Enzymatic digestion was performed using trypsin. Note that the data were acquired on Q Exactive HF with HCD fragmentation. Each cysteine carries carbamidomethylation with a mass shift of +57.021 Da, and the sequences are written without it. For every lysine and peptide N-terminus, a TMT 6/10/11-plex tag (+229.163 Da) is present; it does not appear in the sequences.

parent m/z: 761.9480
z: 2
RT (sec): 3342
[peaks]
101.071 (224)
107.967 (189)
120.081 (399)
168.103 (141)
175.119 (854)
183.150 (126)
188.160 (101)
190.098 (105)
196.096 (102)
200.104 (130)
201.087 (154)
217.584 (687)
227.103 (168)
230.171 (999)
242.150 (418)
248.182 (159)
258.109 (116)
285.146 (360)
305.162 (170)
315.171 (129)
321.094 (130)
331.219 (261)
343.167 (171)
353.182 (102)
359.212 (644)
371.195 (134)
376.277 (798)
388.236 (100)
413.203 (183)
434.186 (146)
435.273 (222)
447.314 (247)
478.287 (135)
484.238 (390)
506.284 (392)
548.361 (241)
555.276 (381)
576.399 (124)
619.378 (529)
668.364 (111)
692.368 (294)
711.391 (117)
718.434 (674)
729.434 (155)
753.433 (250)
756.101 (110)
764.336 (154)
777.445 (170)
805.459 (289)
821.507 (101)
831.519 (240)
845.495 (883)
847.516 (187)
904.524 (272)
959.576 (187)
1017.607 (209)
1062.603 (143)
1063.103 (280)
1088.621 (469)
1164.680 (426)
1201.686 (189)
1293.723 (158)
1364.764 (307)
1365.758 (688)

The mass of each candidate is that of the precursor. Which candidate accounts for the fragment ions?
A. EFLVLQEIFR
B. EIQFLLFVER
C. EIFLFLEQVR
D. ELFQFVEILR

A, i.e. EFLVLQEIFR. Matched b and y ions per candidate: 13 for A, 3 for B, 4 for C and 4 for D.

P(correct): 0.99
What each peak is: [(175.119, "y1"), (435.273, "y3"), (692.368, "y5"), (805.459, "y6"), (904.524, "y7"), (1017.607, "y8"), (1164.680, "y9"), (359.212, "b1"), (506.284, "b2"), (718.434, "b4"), (831.519, "b5"), (959.576, "b6"), (1088.621, "b7"), (305.162, "y2-NH3"), (331.219, "a1"), (478.287, "a2"), (753.433, "p-NH3^2+"), (353.182, "int LQE-H2O"), (371.195, "int LQE"), (101.071, "Imm-Q"), (120.081, "Imm-F"), (230.171, "cleaved tag")]